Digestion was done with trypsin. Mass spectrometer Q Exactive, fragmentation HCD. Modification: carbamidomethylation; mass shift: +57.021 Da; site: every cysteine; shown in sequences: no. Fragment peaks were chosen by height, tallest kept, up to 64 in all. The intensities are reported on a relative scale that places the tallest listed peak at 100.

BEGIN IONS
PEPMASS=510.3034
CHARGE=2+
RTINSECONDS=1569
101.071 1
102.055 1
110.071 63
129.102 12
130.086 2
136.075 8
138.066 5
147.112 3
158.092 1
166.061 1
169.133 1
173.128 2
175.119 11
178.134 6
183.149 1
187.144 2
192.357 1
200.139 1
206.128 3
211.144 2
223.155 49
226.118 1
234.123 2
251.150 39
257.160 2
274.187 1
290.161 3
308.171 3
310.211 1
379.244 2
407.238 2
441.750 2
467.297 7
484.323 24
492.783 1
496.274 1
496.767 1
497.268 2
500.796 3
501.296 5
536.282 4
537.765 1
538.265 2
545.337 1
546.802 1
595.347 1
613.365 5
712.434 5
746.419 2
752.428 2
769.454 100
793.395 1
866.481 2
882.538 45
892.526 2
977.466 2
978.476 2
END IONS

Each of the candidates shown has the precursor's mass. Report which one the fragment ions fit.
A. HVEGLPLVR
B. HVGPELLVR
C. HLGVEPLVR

The answer is C. b and y ions with a match: 6 for A, 4 for B and 12 for C.

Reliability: 99%
Identified fragments: 102.06: E immonium, 110.07: H immonium, 158.09: y1-NH3, 175.12: y1, 183.15: internal PL-CO, 211.14: internal PL, 223.16: a2, 251.15: b2, 257.16: y2-NH3, 274.19: y2, 290.16: b3-H2O, 308.17: b3, 310.21: internal PLV, 379.24: a4, 407.24: b4, 467.30: y4-NH3, 484.32: y4, 501.30: p-H2O²⁺, 536.28: b5, 613.37: y5, 712.43: y6, 746.42: b7, 752.43: y7-NH3, 769.45: y7, 882.54: y8